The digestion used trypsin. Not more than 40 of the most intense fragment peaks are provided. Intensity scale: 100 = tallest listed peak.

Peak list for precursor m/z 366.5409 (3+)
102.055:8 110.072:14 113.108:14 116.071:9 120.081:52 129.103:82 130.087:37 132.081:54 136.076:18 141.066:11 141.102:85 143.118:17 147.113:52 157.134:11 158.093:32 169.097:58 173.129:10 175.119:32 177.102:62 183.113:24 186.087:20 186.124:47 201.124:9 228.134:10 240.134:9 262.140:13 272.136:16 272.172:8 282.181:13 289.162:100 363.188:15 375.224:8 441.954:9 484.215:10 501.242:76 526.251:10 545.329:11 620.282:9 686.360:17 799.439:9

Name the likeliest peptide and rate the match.
LNALK(+57.02)PDNR (0.85)

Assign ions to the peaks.
* 158.093 = y1-NH3+
* 175.119 = y1+
* 228.134 = b2+
* 272.136 = y2-NH3+
* 289.162 = y2+
* 484.215 = y4-NH3+
* 501.242 = y4+
* 686.360 = y5+
* 799.439 = y6+

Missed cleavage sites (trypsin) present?
Zero missed sites.